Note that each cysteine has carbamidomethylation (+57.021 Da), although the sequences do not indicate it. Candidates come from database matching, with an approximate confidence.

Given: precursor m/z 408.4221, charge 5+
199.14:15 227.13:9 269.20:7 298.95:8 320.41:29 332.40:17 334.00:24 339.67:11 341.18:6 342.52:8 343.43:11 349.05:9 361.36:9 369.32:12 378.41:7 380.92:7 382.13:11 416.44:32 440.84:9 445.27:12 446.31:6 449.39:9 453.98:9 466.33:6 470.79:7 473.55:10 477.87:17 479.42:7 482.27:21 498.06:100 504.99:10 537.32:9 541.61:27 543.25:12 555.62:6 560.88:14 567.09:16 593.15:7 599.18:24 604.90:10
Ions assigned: 498.06 is y8^2+, 416.44 is y7^2+, 541.61 is y9^2+, 199.14 is a2, 227.13 is b2, 380.92 is y6^2+, 479.42 is b10^2+, 378.41 is b8^2+, 341.18 is b3, 466.33 is b5-17
Best hit: IINAAKGSSN(+0.98)SYAIKKKDE
Confidence: favoured
Other possibilities: IIN(+0.98)AAKGSSNSYAIKKKDE (outside chance)
Neutral mass: 2037.074 Da

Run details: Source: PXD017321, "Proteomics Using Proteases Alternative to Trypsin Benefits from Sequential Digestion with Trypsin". organism=Schizosaccharomyces pombe OY26. Cells lysed in RIPA with protease inhibitors, short in-gel run on 4-12% Bis-Tris gel, reduction/alkylation, in-gel digestion (AspN or GluC, 16 h), C18 StageTip desalting; nanoLC C18 110 min gradient, Orbitrap Elite, top-20 CID in ion trap. Sample conditions: strain: oy26; material: whole cell lysate; extract: in-gel digest with GluC. The peptides come from proteins digested with Glu-C. MS instrument: LTQ Orbitrap Elite | fragmentation: CID. The fragment scans are low resolution (about ±0.5 m/z).